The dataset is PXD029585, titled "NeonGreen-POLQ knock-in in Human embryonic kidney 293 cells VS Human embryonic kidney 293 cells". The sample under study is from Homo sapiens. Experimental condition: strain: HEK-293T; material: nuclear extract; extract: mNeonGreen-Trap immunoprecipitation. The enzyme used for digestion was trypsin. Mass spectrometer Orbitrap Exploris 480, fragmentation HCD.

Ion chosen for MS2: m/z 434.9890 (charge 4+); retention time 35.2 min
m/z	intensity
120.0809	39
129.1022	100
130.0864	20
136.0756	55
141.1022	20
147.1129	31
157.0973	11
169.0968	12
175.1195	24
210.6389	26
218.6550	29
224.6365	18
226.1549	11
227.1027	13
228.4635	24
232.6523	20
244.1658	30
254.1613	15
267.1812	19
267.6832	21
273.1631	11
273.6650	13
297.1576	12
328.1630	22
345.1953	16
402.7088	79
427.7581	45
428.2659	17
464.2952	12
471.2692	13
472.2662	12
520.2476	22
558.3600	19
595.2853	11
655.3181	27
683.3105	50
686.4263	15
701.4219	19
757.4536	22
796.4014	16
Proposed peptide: FRESYLSPAQSVKPK (very strong, 99%)
Formula: C79H125N21O23 | Error: +0.7 ppm | Cleavages seen: 9 of 14 | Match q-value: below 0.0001 | Protein: Lysine-specific demethylase 6B (KDM6B, O15054) | Residues: 1155-1169 | Species: Homo sapiens
Peak annotations:
120.0809	39	Imm-F
129.1022	100	y1-H2O
130.0864	20	y1-NH3
136.0756	55	Imm-Y
141.1022	20	?
147.1129	31	y1
157.0973	11	?
169.0968	12	?
175.1195	24	?
210.6389	26	?
218.6550	29	?
224.6365	18	?
226.1549	11	y2-H2O
227.1027	13	?
228.4635	24	?
232.6523	20	?
244.1658	30	y2
254.1613	15	?
267.1812	19	?
267.6832	21	?
273.1631	11	?
273.6650	13	?
297.1576	12	PAQ internal
328.1630	22	?
345.1953	16	?
402.7088	79	?
427.7581	45	y8^2
428.2659	17	?
464.2952	12	?
471.2692	13	y9^2
472.2662	12	?
520.2476	22	b4
558.3600	19	y5
595.2853	11	?
655.3181	27	a5
683.3105	50	b5
686.4263	15	y6
701.4219	19	?
757.4536	22	y7
796.4014	16	b6